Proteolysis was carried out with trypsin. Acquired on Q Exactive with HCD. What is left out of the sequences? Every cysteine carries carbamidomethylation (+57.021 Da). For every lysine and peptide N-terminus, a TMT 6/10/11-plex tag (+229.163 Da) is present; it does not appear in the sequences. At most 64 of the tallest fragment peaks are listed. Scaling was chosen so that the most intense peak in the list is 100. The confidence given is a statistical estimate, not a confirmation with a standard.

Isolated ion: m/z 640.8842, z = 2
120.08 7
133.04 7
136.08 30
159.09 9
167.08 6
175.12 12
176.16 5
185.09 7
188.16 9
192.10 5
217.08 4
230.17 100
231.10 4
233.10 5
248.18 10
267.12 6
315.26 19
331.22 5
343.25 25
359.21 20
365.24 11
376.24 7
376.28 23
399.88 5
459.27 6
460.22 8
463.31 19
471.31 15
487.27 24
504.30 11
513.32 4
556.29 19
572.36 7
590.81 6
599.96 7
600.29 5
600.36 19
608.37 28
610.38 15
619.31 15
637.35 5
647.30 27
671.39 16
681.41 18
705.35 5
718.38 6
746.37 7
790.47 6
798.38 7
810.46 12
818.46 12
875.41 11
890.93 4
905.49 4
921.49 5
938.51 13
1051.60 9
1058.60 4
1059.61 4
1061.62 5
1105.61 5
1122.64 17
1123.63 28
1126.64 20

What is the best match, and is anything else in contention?
LQEAFSK [99%]

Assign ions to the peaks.
whole tag	230.17
b1	343.25
y1	376.28
b3	600.36
y2	463.31
a1	315.26
y4	681.41
b4	671.39
y3	610.38
b2	471.31
y6	938.51
y5	810.46
b5	818.46
a3	572.36
imm F	120.08
a5	790.47
y6-NH3	921.49
b6	905.49

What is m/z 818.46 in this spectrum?
The ion at m/z 818.46 is b5, corresponding to the first 5 residues (LQEAF), charge 1+.